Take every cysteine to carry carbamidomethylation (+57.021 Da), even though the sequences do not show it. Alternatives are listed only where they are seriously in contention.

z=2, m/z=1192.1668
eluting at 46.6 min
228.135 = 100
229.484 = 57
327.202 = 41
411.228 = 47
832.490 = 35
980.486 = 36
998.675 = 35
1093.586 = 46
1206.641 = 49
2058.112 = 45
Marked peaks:
y8: 980.486
y9 +L: 1093.586
y10 +I: 1206.641
b2 +VQ: 228.135
b3 +V: 327.202
Peptide: VQVPALEVNNIILFESDEIIK
Estimated probability: 90%
Next best: none
PTMs: none
Mass error: +6.0 ppm
Share of listed intensity explained: 55%
Bond coverage: 5 of 20
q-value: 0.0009
Neutral mass: 2382.319 Da
Residues whose order the peaks leave open: V1-Q2, P4-I11, F14-K21

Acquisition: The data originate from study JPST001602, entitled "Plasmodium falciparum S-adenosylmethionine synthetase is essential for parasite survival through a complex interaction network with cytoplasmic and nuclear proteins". Sample conditions: organism: Plasmodium falciparum; strain: NF54; extract: streptavidin pull-down of biotinylated proteins; method: nanoLC-MS/MS Orbitrap Exploris 480 DDA positive mode. enzyme=trypsin. Precursor fragmentation: HCD.